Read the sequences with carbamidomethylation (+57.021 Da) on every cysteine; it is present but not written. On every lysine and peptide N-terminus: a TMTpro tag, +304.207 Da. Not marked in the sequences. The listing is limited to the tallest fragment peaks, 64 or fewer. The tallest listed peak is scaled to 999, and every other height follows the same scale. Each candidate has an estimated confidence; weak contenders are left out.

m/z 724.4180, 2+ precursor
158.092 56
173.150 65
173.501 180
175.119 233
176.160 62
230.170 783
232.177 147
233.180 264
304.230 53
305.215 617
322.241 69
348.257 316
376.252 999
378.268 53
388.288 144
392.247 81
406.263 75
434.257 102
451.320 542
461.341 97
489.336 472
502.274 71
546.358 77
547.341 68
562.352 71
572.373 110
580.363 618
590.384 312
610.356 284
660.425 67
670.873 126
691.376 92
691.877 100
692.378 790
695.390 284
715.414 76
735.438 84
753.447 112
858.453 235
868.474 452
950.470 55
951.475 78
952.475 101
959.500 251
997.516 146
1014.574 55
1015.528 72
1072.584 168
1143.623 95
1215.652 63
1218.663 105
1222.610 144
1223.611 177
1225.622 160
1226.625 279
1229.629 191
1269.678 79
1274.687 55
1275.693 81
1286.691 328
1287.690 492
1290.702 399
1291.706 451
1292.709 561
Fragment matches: y1 +K at 451.320; y2 +E at 580.363; y3 +D at 695.390; y4 +Y at 858.453; y5 +T at 959.500; y6 +L at 1072.584; b1 +A at 376.252; b2 +L at 489.336; b3 +T at 590.384; b4 +Y at 753.447; b5 +D at 868.474; b6 +E at 997.516; y2-H2O at 562.352; b3-H2O at 572.373; b4-H2O at 735.438; a1 at 348.257; a2 at 461.341; precursor-H2O^2+ at 715.414; tag ion at 305.215
Putative peptide: ALTYDEK (0.99)
Elemental formula: C53[13C]14H108N10[15N]4O20
Theoretical neutral mass: 1446.8215 Da
Precursor mass error: -0.1 ppm
Share of listed intensity explained: 42%

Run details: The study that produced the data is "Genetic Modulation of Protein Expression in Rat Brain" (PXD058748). Source species: Rattus norvegicus. Sample conditions: material: whole brain. Digestion protease: trypsin. Acquisition details: instrument Orbitrap Fusion, fragmentation HCD.